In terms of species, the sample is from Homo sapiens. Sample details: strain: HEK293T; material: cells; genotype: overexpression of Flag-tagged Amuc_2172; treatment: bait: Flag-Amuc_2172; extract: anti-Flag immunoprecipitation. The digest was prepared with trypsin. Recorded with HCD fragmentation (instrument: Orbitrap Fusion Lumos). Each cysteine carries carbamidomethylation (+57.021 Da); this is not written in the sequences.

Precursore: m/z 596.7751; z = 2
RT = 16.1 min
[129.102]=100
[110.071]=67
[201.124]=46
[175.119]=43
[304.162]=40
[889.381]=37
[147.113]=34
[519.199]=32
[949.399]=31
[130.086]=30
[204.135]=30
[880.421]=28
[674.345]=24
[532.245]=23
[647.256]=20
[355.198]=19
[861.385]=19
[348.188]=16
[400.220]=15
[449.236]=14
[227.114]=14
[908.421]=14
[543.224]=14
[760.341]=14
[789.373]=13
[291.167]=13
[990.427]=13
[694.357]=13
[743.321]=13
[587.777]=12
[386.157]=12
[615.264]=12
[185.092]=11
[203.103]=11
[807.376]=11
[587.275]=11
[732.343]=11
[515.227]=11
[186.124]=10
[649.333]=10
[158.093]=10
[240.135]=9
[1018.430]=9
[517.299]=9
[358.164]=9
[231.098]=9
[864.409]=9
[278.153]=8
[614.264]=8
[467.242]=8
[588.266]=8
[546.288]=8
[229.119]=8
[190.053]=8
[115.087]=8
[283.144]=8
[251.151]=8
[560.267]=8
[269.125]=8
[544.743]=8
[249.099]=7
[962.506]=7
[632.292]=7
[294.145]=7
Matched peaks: {"y1": 175.119, "y2": 304.162, "b7": 889.381, "b4": 519.199, "y7": 949.399, "y5": 674.345, "b5": 647.256, "a7": 861.385, "b2-NH3": 227.114, "b6": 760.341, "y6": 789.373, "a8": 990.427, "b6-NH3": 743.321, "b3-H2O": 386.157, "a6": 732.343, "y1-NH3": 158.093, "b8": 1018.430, "precursor-NH3(2+)": 588.266, "y4": 546.288, "y8-NH3(2+)": 544.743}
Possible identities:
#1 SRCDQLEER, 99%
PTMs: only the fixed ones | Monoisotopic mass: 1191.5302 Da | Mass error: +4.5 ppm | Explained intensity: 34% | Cleavages seen: 7 of 8 | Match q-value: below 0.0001 | Order not shown by the fragments: S1-R2